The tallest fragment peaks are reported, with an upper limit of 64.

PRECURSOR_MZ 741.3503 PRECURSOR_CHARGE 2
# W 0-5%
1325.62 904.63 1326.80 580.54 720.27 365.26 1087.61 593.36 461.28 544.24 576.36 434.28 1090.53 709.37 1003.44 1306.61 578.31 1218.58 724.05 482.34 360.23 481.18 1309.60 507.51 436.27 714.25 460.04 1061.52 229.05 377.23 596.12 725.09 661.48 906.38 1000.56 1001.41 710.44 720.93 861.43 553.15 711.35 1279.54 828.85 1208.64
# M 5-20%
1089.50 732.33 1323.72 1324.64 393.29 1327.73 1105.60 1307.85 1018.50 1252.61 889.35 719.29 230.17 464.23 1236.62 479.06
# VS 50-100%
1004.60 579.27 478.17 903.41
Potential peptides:
1. [+229.1629]-YADYFDTMAR	0.99
Modified residues: a TMT 6/10/11-plex tag on the N-terminus
Chemical formula: C64[13C]4H97N14[15N]O20S
Precursor mass error: +0.1 ppm
Cleavages seen: 8 of 9
Neutral mass: 1480.686 Da
Order not shown by the fragments: Y4-F5
Peak identities: 478.17 [y4] | 593.36 [y5] | 903.41 [y7] | 1018.50 [y8] | 1089.50 [y9] | 393.29 [b1] | 464.23 [b2] | 579.27 [b3] | 889.35 [b5] | 1004.60 [b6] | 1105.60 [b7] | 1236.62 [b8] | 1307.85 [b9] | 461.28 [y4-NH3] | 576.36 [y5-NH3] | 1087.61 [b7-H2O] | 1218.58 [b8-H2O] | 365.26 [a1] | 732.33 [prec-H2O++] | 479.06 [y4 M+1] | 1090.53 [y9 M+1]

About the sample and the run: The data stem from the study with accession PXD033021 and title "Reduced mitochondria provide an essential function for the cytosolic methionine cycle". The sample under study is from Paratrimastix pyriformis. Conditions of this sample: material: cells; tmt channels: differential centrifugation subcellular fractions (LOPIT). Proteolysis was carried out with trypsin. Instrument: Orbitrap Fusion, CID. Low-resolution MS/MS; allow 0.5 m/z on fragment masses.